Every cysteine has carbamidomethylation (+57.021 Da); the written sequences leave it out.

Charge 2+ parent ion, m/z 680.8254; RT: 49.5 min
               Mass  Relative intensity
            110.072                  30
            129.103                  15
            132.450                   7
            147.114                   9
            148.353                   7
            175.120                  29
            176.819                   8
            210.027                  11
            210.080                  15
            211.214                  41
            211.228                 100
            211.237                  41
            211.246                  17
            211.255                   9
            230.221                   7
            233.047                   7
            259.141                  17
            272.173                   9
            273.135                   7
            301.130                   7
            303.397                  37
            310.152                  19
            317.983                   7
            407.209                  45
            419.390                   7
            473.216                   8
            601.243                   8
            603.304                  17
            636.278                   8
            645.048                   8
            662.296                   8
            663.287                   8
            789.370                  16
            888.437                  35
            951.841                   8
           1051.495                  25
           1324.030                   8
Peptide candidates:
1. ATHYVADAHGYR, probability 90%
PTMs: none
Precursor mass error: +3.1 ppm
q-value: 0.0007
Source protein: Farmer, isoform H (frm, B7Z0B9)
Position in protein: 92-103
Precursor neutral mass: 1359.636 Da
Residues the ladder does not order: A1-H3, A6-D7, A8-Y11
Assigned peaks:
| m/z | ion |
|---|---|
| 175.120 | y(1) |
| 603.304 | y(5) |
| 789.370 | y(7) |
| 888.437 | y(8) |
| 1051.495 | y(9) |
| 310.152 | b(3) |
| 473.216 | b(4) |
| 110.072 | immonium H |

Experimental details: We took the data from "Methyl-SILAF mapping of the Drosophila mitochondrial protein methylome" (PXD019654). Sample origin: Drosophila melanogaster. Cleavage enzyme: trypsin. MS/MS fragmentation: HCD.